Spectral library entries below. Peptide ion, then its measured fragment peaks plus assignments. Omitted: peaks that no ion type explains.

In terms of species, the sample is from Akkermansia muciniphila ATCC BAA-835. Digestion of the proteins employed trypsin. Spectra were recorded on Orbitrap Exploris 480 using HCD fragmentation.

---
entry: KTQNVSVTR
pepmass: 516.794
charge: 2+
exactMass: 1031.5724
data:
- [101.107, 8, "a1"]
- [129.114, 4, "imm. R"]
- [158.093, 5, "y1-NH3"]
- [175.119, 25, "y1"]
- [212.140, 7, "b2-H2O"]
- [213.123, 2, "b2-NH3"]
- [230.150, 9, "b2"]
- [259.140, 9, "y2-NH3"]
- [276.168, 5, "y2"]
- [344.154, 3, "internal TQN"]
- [358.208, 5, "b3"]
- [375.234, 5, "y3"]
- [393.216, 4, "y7-H2O²⁺"]
- [455.225, 5, "b4-NH3"]
- [462.266, 38, "y4"]
- [507.789, 24, "parent-H2O²⁺"]
- [508.283, 31, "parent-NH3²⁺"]
- [561.338, 16, "y5"]
- [571.315, 3, "b5"]
- [658.349, 5, "b6"]
- [675.377, 38, "y6"]
- [757.423, 3, "b7"]
- [786.416, 8, "y7-NH3"]
- [803.437, 62, "y7"]
- [904.486, 100, "y8"]
Est. probability: 99%

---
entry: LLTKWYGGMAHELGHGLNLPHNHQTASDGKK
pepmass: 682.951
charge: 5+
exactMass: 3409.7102
data:
- [110.071, 34, "imm. H"]
- [129.102, 90, "y1-H2O"]
- [130.086, 14, "y1-NH3"]
- [147.113, 30, "y1"]
- [186.124, 12, "internal GK"]
- [199.180, 71, "a2"]
- [227.175, 33, "b2"]
- [230.150, 39, "internal TK"]
- [332.229, 31, "y3"]
- [486.250, 13, "y9²⁺"]
- [565.621, 12, "b15³⁺"]
- [584.628, 28, "b16³⁺"]
- [651.328, 16, "y12-H2O²⁺"]
- [651.819, 12, "y12-NH3²⁺"]
- [660.329, 100, "y12²⁺"]
- [679.348, 27, "parent-H2O⁵⁺"]
- [679.548, 74, "parent-NH3⁵⁺"]
- [679.748, 91, "parent-NH3⁵⁺ iso1"]
- [679.947, 71, "parent-NH3⁵⁺ iso2"]
- [680.148, 39, "parent-NH3⁵⁺ iso3"]
- [694.354, 13, "b12²⁺"]
- [706.372, 32, "y7"]
- [764.049, 22, "y21³⁺"]
- [770.882, 21, "b14-NH3²⁺"]
- [773.891, 30, "y14²⁺"]
- [779.397, 16, "b14²⁺"]
- [787.735, 14, "y22³⁺"]
- [817.412, 17, "y8-NH3"]
- [834.434, 20, "y8"]
- [850.431, 14, "y24³⁺"]
- [858.944, 25, "y16²⁺"]
- [869.430, 28, "y25³⁺"]
- [919.500, 12, "b8"]
- [923.783, 21, "y26³⁺"]
- [985.813, 32, "y27³⁺"]
Est. probability: 99%

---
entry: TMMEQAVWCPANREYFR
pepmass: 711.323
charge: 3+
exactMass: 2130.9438
data:
- [101.071, 15, "imm. Q"]
- [104.053, 12, "imm. M"]
- [120.081, 8, "imm. F"]
- [159.092, 5, "imm. W"]
- [175.119, 10, "y1"]
- [200.102, 3, "internal QA"]
- [205.100, 59, "a2"]
- [233.095, 46, "b2"]
- [240.098, 3, "internal EQ-H2O"]
- [258.109, 3, "internal EQ"]
- [261.090, 10, "internal ME"]
- [311.135, 3, "internal EQA-H2O"]
- [329.145, 3, "internal EQA"]
- [364.135, 7, "b3"]
- [389.148, 8, "internal MEQ"]
- [434.205, 4, "y6-NH3²⁺"]
- [460.186, 5, "internal MEQA"]
- [485.252, 5, "y3"]
- [493.177, 4, "b4"]
- [518.255, 4, "y8-NH3²⁺"]
- [526.766, 10, "y8²⁺"]
- [578.271, 16, "y9²⁺"]
- [671.311, 54, "y10²⁺"]
- [720.845, 45, "y11²⁺"]
- [756.365, 63, "y12²⁺"]
- [811.390, 4, "y13-H2O²⁺"]
- [811.882, 12, "y13-NH3²⁺"]
- [820.393, 59, "y13²⁺"]
- [875.911, 7, "y14-H2O²⁺"]
- [876.410, 10, "y14-NH3²⁺"]
- [884.918, 59, "y14²⁺"]
- [941.431, 2, "y15-H2O²⁺"]
- [941.923, 7, "y15-NH3²⁺"]
- [950.435, 100, "y15²⁺"]
- [1015.954, 4, "y16²⁺"]
- [1035.500, 8, "y8-NH3"]
- [1052.530, 3, "y8"]
- [1138.500, 6, "y9-NH3"]
- [1155.538, 3, "y9"]
- [1324.590, 5, "y10-NH3"]
Est. probability: 99%

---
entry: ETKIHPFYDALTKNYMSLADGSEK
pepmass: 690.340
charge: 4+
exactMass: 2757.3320
data:
- [102.055, 13, "a1"]
- [104.053, 13, "imm. M"]
- [110.071, 12, "imm. H"]
- [120.081, 14, "imm. F"]
- [129.102, 69, "y1-H2O"]
- [136.076, 31, "imm. Y"]
- [147.113, 12, "y1"]
- [217.134, 19, "internal PF-CO"]
- [230.150, 14, "internal TK"]
- [245.128, 14, "internal PF"]
- [418.227, 16, "b7-H2O²⁺"]
- [420.209, 38, "y4"]
- [454.266, 13, "b4-H2O"]
- [535.236, 29, "y5"]
- [557.270, 20, "b9-H2O²⁺"]
- [591.326, 59, "b5-H2O"]
- [592.788, 17, "b10-H2O²⁺"]
- [606.273, 58, "y6"]
- [609.335, 32, "b5"]
- [685.844, 25, "parent-H2O⁴⁺"]
- [686.089, 36, "parent-NH3⁴⁺"]
- [686.340, 26, "parent-NH3⁴⁺ iso1"]
- [717.344, 12, "y19³⁺"]
- [719.358, 28, "y7"]
- [806.390, 100, "y8"]
- [871.923, 19, "y16²⁺"]
- [937.429, 44, "y9"]
- [953.445, 29, "y17²⁺"]
- [1026.981, 13, "y18²⁺"]
- [1100.486, 26, "y10"]
- [1184.569, 13, "b10-H2O"]
- [1214.539, 24, "y11"]
Est. probability: 99%